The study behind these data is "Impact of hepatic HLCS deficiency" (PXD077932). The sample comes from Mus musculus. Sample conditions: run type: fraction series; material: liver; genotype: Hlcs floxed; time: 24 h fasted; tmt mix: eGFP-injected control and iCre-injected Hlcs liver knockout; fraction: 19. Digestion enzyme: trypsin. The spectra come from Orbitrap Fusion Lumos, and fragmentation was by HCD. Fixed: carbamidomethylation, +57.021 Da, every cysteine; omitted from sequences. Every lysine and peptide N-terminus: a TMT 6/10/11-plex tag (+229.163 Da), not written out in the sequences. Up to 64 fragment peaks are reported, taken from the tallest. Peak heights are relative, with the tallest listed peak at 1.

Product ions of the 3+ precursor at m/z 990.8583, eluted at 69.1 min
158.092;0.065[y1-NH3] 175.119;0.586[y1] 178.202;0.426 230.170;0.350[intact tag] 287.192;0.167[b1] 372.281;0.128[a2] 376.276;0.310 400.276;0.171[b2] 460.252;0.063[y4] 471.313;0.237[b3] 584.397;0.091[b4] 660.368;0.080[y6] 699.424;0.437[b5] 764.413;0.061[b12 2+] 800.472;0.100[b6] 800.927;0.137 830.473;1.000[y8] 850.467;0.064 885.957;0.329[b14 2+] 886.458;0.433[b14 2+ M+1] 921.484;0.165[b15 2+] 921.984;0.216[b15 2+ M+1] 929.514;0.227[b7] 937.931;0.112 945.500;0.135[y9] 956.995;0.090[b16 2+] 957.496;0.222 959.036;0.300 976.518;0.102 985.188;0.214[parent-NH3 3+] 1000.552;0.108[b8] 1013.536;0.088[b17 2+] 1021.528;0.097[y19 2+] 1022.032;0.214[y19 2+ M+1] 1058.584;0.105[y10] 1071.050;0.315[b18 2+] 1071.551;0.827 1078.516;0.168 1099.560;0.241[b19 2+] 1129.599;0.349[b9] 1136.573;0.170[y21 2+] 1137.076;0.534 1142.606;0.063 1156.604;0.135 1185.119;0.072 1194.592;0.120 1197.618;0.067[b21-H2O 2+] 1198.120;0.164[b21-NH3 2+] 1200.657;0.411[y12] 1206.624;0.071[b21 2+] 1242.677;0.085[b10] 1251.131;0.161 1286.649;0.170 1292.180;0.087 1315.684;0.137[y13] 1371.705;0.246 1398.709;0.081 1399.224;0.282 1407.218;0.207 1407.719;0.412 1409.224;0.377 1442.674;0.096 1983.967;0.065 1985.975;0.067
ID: GLALDTEAELERQDAALDGITVAVDR
Certainty: 99%
Close rivals: -
Elemental formula: C123[13C]4H213N34[15N]O46
Monoisotopic mass: 2969.5508 Da
Precursor mass error: +0.7 ppm
Matched intensity: 58%
Cleavages seen: 22 of 25
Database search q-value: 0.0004
Organism: Mus musculus